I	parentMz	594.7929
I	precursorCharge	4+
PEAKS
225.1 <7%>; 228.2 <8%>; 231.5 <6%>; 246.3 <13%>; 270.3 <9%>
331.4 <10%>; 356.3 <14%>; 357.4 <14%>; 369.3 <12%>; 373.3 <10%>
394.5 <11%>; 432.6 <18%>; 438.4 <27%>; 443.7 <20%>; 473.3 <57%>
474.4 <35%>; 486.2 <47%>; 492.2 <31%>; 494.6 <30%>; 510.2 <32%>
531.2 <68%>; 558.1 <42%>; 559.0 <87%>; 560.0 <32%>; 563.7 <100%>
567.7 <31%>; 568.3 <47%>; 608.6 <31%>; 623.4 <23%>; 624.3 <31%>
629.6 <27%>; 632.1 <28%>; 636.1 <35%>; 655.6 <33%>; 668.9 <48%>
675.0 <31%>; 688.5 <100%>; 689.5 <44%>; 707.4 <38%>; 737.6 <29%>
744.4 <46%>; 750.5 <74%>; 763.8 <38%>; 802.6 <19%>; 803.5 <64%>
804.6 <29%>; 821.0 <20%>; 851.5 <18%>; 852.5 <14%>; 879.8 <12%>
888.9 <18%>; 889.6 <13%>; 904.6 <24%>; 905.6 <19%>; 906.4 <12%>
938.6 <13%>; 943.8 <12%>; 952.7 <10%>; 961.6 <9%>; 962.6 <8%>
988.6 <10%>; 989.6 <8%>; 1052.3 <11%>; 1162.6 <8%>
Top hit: KEDSYIDHKVPC(+57.02)TDSQVQVK - 0.99
Modified residues: carbamidomethylation on C12
Elemental formula: C101H162N28O36S
From protein: ZZ-type zinc finger-containing protein 3 (ZZZ3, Q8IYH5)
Protein positions: 257-276
Neutral mass: 2375.142 Da
Ions assigned: 246.3: y2 | 473.3: y4 | 688.5: y6 | 803.5: y7 | 904.6: y8 | 763.8: y13++ | 821.0: y14++ | 668.9: y17+++ | 707.4: y18+++ | 750.5: y19+++ | 373.3: b3 | 623.4: b5 | 851.5: b7 | 988.6: b8 | 559.0: b9++ | 608.6: b10++ | 438.4: b11+++ | 563.7: b14+++ | 888.9: b15++ | 952.7: b16++ | 228.2: y2-H2O | 356.3: y3-H2O or b3-NH3 | 689.5: y6 iso1 | 804.6: y7 iso1 | 989.6: b8 iso1

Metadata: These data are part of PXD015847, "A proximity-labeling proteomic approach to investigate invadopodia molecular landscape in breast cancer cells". The sample material stems from Homo sapiens. Conditions of this sample: strain: MDA-MB-231; material: cells; extract: avidin pulldown of biotinylated proteins. Protease for the digest: trypsin. Instrument used: LTQ Orbitrap Velos. The fragment scans are low resolution (about ±0.5 m/z).